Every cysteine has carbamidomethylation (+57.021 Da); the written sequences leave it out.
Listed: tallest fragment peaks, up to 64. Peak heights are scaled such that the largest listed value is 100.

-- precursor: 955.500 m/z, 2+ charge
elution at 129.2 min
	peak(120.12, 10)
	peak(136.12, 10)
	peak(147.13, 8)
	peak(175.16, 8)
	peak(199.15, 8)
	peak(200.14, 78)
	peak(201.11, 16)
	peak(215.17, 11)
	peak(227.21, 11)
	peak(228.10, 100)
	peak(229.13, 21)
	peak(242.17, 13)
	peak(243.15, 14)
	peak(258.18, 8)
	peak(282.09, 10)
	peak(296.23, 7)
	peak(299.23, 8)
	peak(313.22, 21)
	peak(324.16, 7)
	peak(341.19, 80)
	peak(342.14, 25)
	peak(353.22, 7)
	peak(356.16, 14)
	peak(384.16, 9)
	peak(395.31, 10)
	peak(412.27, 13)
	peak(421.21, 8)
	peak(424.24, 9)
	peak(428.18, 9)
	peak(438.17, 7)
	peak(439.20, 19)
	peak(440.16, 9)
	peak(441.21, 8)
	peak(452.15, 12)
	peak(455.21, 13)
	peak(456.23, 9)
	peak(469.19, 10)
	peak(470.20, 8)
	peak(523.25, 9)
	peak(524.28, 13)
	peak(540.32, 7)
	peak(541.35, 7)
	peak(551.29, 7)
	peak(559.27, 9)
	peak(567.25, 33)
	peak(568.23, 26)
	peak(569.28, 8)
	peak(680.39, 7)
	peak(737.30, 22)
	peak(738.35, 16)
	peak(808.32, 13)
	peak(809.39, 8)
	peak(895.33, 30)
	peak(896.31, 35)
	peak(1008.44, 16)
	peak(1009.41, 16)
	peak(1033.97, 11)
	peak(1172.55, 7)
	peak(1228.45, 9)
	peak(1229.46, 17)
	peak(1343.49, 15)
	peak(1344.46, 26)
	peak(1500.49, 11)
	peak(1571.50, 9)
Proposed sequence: NLIAGVNGYISAGIGAYEK
How sure: secure, 99%
Chemical formula: C86H136N22O27 | Calculated mass: 1908.9945 Da | Backbone bonds with an ion: 14 of 18 | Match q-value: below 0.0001 | Protein's organism: Salmonella phage | Observed mass: 1908.985 Da | Residues whose order the peaks leave open: N1-L2, G8-Y9, G15-A16, Y17-E18
Peak identities: 136.12 is imm(Y); 147.13 is y1; 200.14 is a2; 228.10 is b2; 313.22 is a3; 324.16 is b3-NH3; 341.19 is b3; 384.16 is a4; 412.27 is b4; 421.21 is y3-H2O; 439.20 is y3; 452.15 is b5-NH3; 469.19 is b5; 540.32 is a6; 551.29 is b6-NH3; 567.25 is y5; 568.23 is b6; 569.28 is b6 isotope; 680.39 is y6; 737.30 is y7; 808.32 is y8; 809.39 is y8 isotope; 895.33 is y9; 1008.44 is y10; 1228.45 is y12

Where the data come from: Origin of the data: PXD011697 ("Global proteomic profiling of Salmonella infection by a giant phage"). Source species: Salmonella phage SPN3US. Recorded for this sample: material: cells; medium: M9CA medium with glucose. Digested with trypsin. Tandem mass spectra were obtained on Orbitrap Fusion Lumos. Fragment masses are of low resolution, good to about 0.5 m/z.